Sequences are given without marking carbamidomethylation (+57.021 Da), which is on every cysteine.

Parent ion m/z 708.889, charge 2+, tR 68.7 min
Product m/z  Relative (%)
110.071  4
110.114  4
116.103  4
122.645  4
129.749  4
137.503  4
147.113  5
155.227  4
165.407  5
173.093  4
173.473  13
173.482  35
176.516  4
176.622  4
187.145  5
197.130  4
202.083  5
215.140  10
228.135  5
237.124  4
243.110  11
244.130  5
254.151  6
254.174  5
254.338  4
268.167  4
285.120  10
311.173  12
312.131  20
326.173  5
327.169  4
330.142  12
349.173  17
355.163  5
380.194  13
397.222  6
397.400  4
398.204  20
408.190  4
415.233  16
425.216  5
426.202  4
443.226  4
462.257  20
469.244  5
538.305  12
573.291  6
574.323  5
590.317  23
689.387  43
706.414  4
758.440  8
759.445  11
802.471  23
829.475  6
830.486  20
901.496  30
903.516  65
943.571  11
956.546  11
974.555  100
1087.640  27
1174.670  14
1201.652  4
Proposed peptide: AGNSLATIVQLSDK (99%)
Formula: C60H105N17O22
Calculated mass: 1415.7620 Da
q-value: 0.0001
Precursor neutral mass: 1415.763 Da
Residues the ladder does not order: A1-N3, S12-D13
Peak assignments:
y(9)+: 974.56
y(8)+: 903.52
y(6)+: 689.39
y(10)+: 1087.64
y(7)+: 802.47
y(5)+: 590.32
b(4)-H2O+: 312.13
y(4)+: 462.26
y(3)+: 349.17
a(5)+: 415.23
y(11)+: 1174.67
b(4)+: 330.14
y(9)-H2O+: 956.55
b(3)+: 243.11
TI internal: 215.14
y(5)-NH3+: 573.29
TI-CO internal: 187.15
y(2)-H2O+: 244.13
NS internal: 202.08
b(5)-H2O+: 425.22
VQ internal: 228.14
y(1)+: 147.11
AT internal: 173.09
b(5)+: 443.23
TI-H2O internal: 197.13
b(5)-NH3+: 426.20

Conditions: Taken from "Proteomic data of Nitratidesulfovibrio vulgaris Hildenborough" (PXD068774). In terms of species, the sample is from Nitratidesulfovibrio vulgaris str. Hildenborough. Experimental condition: strain: Hildenborough DSM 644; material: whole cell pellet; treatment: no sulfamethoxazole; dose: 0 µM; medium: hydrogen, acetate, sulfate; time: day 31, late stationary phase; extract: tryptic digest of crude extract. Proteins were cut into peptides with trypsin. The peptide ions were fragmented by HCD; the mass spectrometer was Orbitrap Fusion.